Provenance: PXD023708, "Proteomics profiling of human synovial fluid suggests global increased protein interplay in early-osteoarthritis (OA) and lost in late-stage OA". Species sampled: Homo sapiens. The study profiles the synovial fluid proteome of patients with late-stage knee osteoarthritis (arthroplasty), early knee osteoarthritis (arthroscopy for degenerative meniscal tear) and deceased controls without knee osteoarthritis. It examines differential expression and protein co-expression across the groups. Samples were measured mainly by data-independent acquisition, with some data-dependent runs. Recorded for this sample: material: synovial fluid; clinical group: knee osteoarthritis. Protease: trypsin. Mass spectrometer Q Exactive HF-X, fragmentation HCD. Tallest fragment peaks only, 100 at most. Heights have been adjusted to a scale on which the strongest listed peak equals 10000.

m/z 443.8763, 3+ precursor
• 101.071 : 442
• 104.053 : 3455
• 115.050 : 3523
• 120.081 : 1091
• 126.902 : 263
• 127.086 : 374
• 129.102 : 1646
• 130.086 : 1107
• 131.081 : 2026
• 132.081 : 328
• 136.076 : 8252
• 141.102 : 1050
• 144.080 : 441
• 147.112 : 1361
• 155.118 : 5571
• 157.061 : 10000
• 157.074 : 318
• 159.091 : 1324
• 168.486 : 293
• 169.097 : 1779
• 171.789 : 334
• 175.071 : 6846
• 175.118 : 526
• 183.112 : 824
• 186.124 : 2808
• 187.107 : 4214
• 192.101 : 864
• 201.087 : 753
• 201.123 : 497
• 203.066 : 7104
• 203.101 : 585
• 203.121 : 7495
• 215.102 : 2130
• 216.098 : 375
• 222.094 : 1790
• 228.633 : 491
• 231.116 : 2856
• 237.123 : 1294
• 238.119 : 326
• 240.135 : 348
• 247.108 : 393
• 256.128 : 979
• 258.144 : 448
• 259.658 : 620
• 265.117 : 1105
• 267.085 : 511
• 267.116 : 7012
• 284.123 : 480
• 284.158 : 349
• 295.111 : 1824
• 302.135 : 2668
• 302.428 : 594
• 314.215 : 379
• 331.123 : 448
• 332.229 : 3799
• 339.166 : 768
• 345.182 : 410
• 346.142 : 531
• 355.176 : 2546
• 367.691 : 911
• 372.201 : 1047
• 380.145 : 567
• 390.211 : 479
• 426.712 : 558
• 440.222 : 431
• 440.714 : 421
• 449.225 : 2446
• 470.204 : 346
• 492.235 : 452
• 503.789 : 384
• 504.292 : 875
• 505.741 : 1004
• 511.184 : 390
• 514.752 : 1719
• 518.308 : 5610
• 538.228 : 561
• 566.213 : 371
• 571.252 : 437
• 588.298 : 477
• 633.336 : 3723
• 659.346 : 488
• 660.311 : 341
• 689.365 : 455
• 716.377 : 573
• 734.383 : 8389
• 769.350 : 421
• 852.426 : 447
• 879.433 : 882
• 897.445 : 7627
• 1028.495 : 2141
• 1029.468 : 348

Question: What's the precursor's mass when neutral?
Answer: 1328.607 Da. Working: subtract the proton mass 1.00728 from the m/z, then multiply by 3.

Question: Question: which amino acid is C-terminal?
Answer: Lysine, symbol K.

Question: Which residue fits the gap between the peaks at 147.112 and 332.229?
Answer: A difference of 185.117 is observed; it matches lysine (K) with carbamidomethylation, residue mass 185.116.

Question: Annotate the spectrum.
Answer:
y1	147.112
y2	332.229
y3	518.308
y3 2+	259.658
y4	633.336
y5	734.383
y5 2+	367.691
y6	897.445
y6 2+	449.225
y7	1028.495
y7 2+	514.752
b2	203.066
b3	302.135
y1-H2O	129.102
y1-NH3	130.086
y5-H2O	716.377
y6-H2O	879.433
y6-H2O 2+	440.222
y6-NH3 2+	440.714
y7-H2O 2+	505.741
b3-H2O	284.123
a2	175.071
internal DV-CO	187.107
internal VM-CO	203.121
internal DV	215.102
internal VM	231.116
internal YT-CO	237.123
internal YT-H2O	247.108
internal YT	265.117
internal MY-CO	267.116
internal MY	295.111
internal DVM	346.142
internal WK(+57.02)	372.201
internal YTD	380.145
internal MYTD	511.184
imm M	104.053
imm Y	136.076
imm W	159.091

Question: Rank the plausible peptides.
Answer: SDVMYTDWK(+57.02)K
Conf.: good
Other contenders: none